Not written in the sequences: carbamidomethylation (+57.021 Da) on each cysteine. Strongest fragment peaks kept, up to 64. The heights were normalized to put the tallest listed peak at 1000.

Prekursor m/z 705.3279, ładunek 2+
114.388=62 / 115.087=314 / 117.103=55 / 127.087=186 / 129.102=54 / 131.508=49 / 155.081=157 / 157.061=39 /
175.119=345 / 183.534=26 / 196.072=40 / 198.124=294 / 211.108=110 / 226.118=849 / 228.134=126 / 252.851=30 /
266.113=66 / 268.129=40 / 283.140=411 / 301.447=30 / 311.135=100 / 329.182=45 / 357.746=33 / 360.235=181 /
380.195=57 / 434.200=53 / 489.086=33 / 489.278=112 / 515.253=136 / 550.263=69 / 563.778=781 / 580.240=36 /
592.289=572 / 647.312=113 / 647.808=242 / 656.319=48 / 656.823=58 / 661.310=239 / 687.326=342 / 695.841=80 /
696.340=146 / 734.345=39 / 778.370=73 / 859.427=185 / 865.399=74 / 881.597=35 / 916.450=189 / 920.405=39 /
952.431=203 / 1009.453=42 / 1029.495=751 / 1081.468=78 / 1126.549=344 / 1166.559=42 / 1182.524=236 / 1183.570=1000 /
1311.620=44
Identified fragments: 175.119 (y1), 434.200 (y4), 778.370 (y8), 865.399 (y9), 952.431 (y10), 1081.468 (y11), 1182.524 (y12), 228.134 (b2), 329.182 (b3), 515.253 (y5-H2O), 211.108 (b2-NH3)
Assignment: VQTESSTGSVGSN[Deamidated]R
Posterior probability: 0.85
Alternative assignments: something else, probability 0.15
Mods: deamidation on N13; Monoisotopic mass: 1408.6430 Da; Error: -1.3 ppm; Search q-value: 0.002; Source protein: Protein pelota homolog (PELO, Q9BRX2); Measured neutral mass: 1408.641 Da; Residues whose order the peaks leave open: V1-Q2, T7-V10, G11-N13

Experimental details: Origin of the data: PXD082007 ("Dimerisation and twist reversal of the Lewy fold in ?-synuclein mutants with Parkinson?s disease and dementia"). The sample material stems from Homo sapiens. Sample details: material: brain; extract: sarkosyl-insoluble fraction; clinical group: Parkinson's disease; method: label-free LC-MS/MS, Q Exactive Plus. The protein sample was treated with trypsin for digestion. Spectra were acquired by HCD fragmentation.